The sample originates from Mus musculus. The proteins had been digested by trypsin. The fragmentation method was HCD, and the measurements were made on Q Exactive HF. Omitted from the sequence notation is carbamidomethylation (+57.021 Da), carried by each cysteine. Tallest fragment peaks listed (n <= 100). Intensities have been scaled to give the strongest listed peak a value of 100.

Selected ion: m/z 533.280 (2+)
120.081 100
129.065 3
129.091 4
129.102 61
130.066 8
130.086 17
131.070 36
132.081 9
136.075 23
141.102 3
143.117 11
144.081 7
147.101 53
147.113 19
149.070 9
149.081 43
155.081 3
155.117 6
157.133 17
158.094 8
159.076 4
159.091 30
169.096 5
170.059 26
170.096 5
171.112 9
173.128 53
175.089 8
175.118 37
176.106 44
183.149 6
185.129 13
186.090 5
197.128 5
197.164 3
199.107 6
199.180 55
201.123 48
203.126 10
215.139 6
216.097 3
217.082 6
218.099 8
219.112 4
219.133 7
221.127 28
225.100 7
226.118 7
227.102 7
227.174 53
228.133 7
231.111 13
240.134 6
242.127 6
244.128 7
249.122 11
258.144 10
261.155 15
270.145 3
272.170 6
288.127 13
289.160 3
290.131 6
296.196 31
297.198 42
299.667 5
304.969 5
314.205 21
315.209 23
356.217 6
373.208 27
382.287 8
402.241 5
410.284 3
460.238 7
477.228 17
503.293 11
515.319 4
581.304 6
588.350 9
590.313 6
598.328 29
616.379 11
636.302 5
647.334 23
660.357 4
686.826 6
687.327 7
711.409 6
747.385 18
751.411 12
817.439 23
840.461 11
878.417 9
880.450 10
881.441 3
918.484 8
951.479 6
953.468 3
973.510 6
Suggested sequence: FTGLGLSENK
Confidence: very likely, 95%
Modified residues: none; Share of listed intensity explained: 23%; Bond coverage: 7 of 9; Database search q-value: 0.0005; Order not shown by the fragments: G3-L4, S7-E8
Peak identities:
m/z 120.081: F immonium
m/z 129.102: y1-H2O+
m/z 130.086: y1-NH3+
m/z 147.113: y1+
m/z 221.127: a2+
m/z 231.111: b2-H2O+
m/z 244.128: y2-NH3+
m/z 249.122: b2+
m/z 261.155: y2+
m/z 477.228: y4+
m/z 590.313: y5+
m/z 647.334: y6+
m/z 817.439: y8+
m/z 918.484: y9+